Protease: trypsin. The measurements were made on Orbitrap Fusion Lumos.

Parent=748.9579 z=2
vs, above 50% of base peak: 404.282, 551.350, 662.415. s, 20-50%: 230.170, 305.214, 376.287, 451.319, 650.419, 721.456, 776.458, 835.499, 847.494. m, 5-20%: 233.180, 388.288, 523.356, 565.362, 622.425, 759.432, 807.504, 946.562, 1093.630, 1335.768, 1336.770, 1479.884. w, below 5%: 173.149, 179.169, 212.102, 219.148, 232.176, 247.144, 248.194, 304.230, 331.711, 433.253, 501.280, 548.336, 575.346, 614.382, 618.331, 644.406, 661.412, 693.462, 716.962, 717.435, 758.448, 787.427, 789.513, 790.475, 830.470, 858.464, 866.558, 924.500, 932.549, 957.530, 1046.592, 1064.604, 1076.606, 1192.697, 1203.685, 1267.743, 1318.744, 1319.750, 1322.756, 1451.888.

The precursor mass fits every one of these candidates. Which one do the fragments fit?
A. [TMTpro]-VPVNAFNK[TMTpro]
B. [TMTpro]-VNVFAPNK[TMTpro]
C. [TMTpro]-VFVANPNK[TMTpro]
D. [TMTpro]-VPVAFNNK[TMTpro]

Selected: C, [TMTpro]-VFVANPNK[TMTpro].

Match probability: 99%
Matched peaks: 212.102 internal NP | 219.148 internal FV-28 | 247.144 internal FV | 305.214 tag ion | 376.287 a1 | 404.282 b1 | 451.319 y1 | 523.356 a2 | 548.336 y2-17 | 551.350 b2 | 565.362 y2 | 622.425 a3 | 644.406 y3-18 | 650.419 b3 | 662.415 y3 | 693.462 a4 | 721.456 b4 | 758.448 y4-18 | 759.432 y4-17 | 776.458 y4 | 807.504 a5 | 830.470 y5-17 | 835.499 b5 | 847.494 y5 | 932.549 b6 | 946.562 y6 | 1046.592 b7 | 1076.606 y7-17 | 1093.630 y7